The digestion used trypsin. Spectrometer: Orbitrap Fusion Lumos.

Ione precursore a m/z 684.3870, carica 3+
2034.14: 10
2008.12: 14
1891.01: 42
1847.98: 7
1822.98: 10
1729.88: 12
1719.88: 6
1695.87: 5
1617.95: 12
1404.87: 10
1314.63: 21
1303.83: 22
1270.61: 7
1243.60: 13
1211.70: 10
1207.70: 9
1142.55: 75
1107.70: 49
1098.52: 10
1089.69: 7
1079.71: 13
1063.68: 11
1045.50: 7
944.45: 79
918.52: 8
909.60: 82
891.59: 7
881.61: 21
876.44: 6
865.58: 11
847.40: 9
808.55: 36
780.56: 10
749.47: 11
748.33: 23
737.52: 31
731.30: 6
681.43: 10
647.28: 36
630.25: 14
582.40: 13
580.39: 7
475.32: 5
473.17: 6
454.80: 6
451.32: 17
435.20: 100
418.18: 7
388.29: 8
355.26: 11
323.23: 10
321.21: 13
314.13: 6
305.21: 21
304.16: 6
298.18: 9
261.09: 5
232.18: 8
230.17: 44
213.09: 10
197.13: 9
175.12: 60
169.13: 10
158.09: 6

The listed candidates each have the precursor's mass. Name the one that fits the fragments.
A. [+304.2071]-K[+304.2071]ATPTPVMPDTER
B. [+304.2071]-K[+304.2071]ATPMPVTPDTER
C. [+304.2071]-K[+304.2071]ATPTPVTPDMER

Choice C, [+304.2071]-K[+304.2071]ATPTPVTPDMER. How many b and y ions match? 14 for A, 9 for B and 17 for C.

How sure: very strong, 99%
Interpreted peaks: 158.09 (y1-NH3), 169.13 (internal PV-CO), 175.12 (y1), 197.13 (internal PV), 213.09 (internal PD), 261.09 (internal ME), 298.18 (internal TPV), 304.16 (y2), 305.21 (cleaved tag), 314.13 (internal TPD), 418.18 (y3-NH3), 435.20 (y3), 473.17 (internal PDME), 630.25 (y5-NH3), 647.28 (y5), 731.30 (y6-NH3), 737.52 (b1), 748.33 (y6), 780.56 (a2), 808.55 (b2), 847.40 (y7), 881.61 (a3), 891.59 (b3-H2O), 909.60 (b3), 944.45 (y8), 1045.50 (y9), 1079.71 (a5), 1089.69 (b5-H2O), 1107.70 (b5), 1142.55 (y10), 1243.60 (y11), 1303.83 (b7), 1314.63 (y12), 1404.87 (b8)